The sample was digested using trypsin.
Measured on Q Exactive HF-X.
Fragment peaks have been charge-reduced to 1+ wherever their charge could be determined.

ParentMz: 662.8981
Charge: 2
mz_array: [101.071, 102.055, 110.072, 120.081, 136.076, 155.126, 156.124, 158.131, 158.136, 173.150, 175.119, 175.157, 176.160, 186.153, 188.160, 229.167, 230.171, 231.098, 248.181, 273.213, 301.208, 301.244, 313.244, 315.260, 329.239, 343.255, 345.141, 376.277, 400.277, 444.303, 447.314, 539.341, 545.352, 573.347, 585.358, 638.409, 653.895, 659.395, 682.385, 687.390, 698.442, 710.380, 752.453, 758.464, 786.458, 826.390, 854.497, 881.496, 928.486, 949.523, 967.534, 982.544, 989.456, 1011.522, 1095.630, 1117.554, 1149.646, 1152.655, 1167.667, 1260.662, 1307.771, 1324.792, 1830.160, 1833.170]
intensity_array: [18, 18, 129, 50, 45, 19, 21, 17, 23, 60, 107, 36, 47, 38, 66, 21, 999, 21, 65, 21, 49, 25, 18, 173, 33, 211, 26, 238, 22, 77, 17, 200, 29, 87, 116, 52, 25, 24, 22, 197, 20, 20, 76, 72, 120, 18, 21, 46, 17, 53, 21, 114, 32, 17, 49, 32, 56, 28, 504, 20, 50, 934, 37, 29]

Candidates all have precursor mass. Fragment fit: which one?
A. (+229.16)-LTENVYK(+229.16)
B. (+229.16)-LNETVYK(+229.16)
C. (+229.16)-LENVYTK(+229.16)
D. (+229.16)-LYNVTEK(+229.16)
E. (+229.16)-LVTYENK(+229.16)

Answer: A, (+229.16)-LTENVYK(+229.16).

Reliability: confident
Ions assigned:
  376.277 y1
  539.341 y2
  638.409 y3
  752.453 y4
  881.496 y5
  982.544 y6
  343.255 b1
  444.303 b2
  573.347 b3
  687.390 b4
  786.458 b5
  949.523 b6
  315.260 a1
  545.352 a3
  659.395 a4
  758.464 a5
  653.895 prec-H2O 2+
  1324.792 prec
  345.141 internal TEN
  102.055 imm. E
  136.076 imm. Y
  230.171 tag ion